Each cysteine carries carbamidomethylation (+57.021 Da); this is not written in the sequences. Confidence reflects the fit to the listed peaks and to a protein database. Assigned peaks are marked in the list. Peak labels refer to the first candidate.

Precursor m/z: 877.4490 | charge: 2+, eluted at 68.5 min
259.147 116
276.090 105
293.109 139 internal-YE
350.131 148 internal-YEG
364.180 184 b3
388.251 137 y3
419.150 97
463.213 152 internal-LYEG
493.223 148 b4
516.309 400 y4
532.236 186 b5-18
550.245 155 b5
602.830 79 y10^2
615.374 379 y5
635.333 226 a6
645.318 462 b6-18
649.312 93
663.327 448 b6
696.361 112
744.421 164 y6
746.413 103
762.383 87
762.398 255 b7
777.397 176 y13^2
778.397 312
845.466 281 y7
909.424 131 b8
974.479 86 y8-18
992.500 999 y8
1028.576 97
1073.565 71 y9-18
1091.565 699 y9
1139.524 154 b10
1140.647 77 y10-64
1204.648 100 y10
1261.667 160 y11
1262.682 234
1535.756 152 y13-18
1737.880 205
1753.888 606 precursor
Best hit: SLYEGLVM(+15.99)TEVQIQK - 0.99
Modifications: oxidation on M8 | Formula: C77H128N18O26S | Calculated monoisotopic mass: 1752.8968 Da | Error: -7.6 ppm | Cleavages seen: 11 of 14 | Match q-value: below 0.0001 | Protein: GrpE protein homolog 1, mitochondrial (GRPEL1, Q3SZC1) | Protein positions: 139-153 | Observed mass: 1752.883 Da

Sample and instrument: Sample species: Bos taurus. Experimental condition: strain: Holstein (donor dams); material: pooled embryos; setting: developed in vivo; time: blastocyst. Digestion: trypsin. Acquired on timsTOF Pro.